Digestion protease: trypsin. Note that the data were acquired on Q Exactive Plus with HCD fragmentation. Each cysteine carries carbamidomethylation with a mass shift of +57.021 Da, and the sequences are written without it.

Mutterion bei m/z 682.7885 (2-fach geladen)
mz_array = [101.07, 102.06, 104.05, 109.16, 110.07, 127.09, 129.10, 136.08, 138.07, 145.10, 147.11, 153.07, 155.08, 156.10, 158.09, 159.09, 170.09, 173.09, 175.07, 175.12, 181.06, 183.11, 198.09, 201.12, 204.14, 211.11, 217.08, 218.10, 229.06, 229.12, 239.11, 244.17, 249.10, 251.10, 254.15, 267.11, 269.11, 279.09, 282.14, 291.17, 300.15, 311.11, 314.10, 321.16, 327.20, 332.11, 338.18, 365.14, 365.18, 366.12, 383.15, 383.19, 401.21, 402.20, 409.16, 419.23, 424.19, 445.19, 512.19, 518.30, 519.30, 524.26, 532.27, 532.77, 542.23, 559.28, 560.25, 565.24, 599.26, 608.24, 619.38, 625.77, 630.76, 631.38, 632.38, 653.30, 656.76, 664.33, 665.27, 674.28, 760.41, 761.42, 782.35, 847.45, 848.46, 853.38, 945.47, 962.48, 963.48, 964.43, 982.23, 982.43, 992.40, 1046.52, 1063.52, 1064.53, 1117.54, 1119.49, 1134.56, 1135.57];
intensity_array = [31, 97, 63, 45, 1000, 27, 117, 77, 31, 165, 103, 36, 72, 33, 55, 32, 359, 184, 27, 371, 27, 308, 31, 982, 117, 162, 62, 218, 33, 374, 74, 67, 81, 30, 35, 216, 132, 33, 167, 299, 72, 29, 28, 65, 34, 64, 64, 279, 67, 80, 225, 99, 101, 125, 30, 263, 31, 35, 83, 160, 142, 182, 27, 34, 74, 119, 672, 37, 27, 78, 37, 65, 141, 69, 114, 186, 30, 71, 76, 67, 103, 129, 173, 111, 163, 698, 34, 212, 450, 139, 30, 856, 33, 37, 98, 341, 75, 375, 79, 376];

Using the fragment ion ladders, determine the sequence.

A neutral mass of 1363.562 Da follows from the precursor at m/z 682.7885 with charge 2+.

Take water plus a proton (19.018) as the start and read the y series from the C-terminus:
y1 175.12: +156.10 = R
y2 338.18: +163.06 = Y
y3 524.26: +186.08 = W
y4 653.30: +129.04 = E
y5 782.35: +129.05 = E
y6 853.38: +71.03 = A
y7 982.43: +129.05 = E
y8 1119.49: +137.06 = H
Interval from the last y ion to the full peptide (MH+): 245.08 = a gap that fits M + N (order open)

The b series is read from the N-terminus and starts from a proton (1.007):
b(n) 383.15: +382.14 = a gap, not read here
b(n) 512.19: +129.04 = E

Combined: <gap 245.08>HEAEEWYR. These steps give only the mass of each gap.

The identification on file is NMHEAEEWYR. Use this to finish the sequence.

245.08: NM, 245.083 by calculation
Peptide mass: 1363.562 Da (calculated).

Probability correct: 99%
Matched peaks:
175.12  y1
338.18  y2
524.26  y3
653.30  y4
782.35  y5
853.38  y6
982.43  y7
1119.49  y8
560.25  y8++
625.77  y9++
383.15  b3
512.19  b4
158.09  y1-NH3
321.16  y2-NH3
229.06  b2-NH3
365.14  b3-H2O
366.12  b3-NH3
218.10  a2
674.28  precursor-NH3++
239.11  internal-HE-CO
249.10  internal-HE-H2O
267.11  internal-HE
269.11  internal-MH
102.06  immonium E
104.05  immonium M
110.07  immonium H
136.08  immonium Y
159.09  immonium W